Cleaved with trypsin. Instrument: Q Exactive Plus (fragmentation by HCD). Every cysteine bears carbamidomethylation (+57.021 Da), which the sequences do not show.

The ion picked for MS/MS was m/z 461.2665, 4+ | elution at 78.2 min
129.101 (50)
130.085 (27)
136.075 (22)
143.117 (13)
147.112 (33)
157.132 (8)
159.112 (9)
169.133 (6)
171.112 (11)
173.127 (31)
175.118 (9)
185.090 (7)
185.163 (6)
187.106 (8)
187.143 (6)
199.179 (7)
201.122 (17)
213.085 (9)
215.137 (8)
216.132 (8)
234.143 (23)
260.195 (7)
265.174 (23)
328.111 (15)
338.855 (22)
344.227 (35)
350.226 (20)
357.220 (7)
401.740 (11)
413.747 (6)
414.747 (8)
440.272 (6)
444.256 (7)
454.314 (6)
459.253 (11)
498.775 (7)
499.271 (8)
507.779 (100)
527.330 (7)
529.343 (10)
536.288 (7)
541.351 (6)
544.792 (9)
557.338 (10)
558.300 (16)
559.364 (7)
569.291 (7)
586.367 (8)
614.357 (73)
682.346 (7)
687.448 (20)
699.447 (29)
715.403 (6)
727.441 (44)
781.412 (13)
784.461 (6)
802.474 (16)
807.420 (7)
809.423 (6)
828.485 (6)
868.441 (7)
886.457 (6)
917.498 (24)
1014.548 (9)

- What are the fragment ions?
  {"129.10": "y1-H2O+", "130.09": "y1-NH3+", "143.12": "int(LG-CO)", "147.11": "y1+", "159.11": "int(VS-CO)", "171.11": "int(LG)", "173.13": "a2+", "185.09": "int(PD-CO)", "187.11": "int(VS)", "187.14": "int(LT-CO)", "201.12": "b2+", "213.09": "int(PD)", "215.14": "int(LT)", "216.13": "y2-H2O+", "234.14": "y2+", "328.11": "int(PDD)", "338.86": "y9+++", "344.23": "y6++", "357.22": "b3+", "401.74": "y7++", "414.75": "b8++", "444.26": "b4+", "454.31": "int(VRVV)", "459.25": "y8++", "498.78": "y9-H2O++", "499.27": "y9-NH3++", "507.78": "y9++", "529.34": "a5+", "557.34": "b5+", "558.30": "y10++", "569.29": "b11-H2O++", "586.37": "a6+", "614.36": "b6+", "682.35": "int(PDDVRV)", "687.45": "y6+", "699.45": "a7+", "727.44": "b7+", "784.46": "y7-H2O+", "802.47": "y7+", "828.49": "b8+", "917.50": "y8+", "1014.55": "y9+"}

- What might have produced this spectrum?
  SLRSLGLTPDDVRVVSK
How sure: 0.99
Also possible: none

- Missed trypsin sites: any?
  2: after R3 and R13.